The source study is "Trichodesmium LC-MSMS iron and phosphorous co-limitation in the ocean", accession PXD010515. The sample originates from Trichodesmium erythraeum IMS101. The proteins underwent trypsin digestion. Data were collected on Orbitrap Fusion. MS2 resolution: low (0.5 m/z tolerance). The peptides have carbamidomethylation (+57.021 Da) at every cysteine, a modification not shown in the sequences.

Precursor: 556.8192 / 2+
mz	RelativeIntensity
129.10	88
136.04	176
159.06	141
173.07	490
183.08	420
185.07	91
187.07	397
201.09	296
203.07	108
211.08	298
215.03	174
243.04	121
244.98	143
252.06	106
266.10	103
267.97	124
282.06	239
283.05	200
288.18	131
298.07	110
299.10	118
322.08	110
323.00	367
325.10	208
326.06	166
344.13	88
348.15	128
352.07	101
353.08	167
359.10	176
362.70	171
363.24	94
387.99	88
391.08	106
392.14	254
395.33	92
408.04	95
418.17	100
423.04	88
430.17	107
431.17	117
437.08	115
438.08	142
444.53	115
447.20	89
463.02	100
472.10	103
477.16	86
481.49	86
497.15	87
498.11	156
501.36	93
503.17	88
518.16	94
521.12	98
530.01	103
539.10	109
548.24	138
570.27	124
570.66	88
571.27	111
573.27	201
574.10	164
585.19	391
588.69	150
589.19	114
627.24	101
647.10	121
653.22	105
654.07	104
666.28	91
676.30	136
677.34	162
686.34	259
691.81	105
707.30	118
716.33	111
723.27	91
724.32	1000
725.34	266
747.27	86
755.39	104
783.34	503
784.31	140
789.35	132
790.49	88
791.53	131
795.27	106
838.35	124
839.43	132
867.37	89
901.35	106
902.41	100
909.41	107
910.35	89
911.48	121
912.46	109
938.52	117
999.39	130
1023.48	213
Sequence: SLEPLVDALR (almost certain, 99%)
Formula: C49H85N13O16
Error: +0.1 ppm
Share of listed intensity explained: 18%
Backbone bonds with an ion: 7 of 9
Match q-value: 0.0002
Source protein: HEAT domain containing protein (Tery_4484, Q10WA4)
Position in protein: 125-134
Taxon: Trichodesmium erythraeum
Order not fixed by the main ion series: S1-L2, V6-D7
Fragment matches:
783.34 → y7
173.07 → a2
183.08 → b2-H2O
201.09 → b2
686.34 → y6
573.27 → y5
359.10 → y3
784.31 → y7 isotope
288.18 → y2
938.52 → b9
912.46 → y8